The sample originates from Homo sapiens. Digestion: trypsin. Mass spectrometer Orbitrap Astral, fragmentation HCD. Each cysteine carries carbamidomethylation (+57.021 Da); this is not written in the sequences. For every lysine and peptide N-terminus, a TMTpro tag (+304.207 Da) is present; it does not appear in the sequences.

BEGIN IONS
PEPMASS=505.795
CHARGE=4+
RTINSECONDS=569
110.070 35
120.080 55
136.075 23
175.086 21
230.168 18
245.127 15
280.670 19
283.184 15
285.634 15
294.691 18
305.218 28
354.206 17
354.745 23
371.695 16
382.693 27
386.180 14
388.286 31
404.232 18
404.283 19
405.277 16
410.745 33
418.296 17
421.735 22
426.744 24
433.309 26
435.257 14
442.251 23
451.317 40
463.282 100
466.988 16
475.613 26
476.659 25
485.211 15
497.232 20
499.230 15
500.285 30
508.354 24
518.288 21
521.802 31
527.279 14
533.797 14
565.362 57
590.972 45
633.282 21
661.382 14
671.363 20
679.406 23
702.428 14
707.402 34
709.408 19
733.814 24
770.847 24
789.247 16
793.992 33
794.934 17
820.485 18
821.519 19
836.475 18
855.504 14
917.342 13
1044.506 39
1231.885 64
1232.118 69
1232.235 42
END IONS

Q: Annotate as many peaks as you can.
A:
451.317 y(1)
565.362 y(2)
283.184 y(2)^2
679.406 y(3)
463.282 b(2)
707.402 b(4)
521.802 b(7)^2
433.309 y(1)-18
110.070 H immonium
120.080 F immonium

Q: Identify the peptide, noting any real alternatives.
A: TGPFVVHWLNNK [0.99]

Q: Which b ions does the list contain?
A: b2, b4 and b7.

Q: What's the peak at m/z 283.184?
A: The m/z 283.184 peak is y(2)^2, meaning the last 2 residues (NK), charge 2+.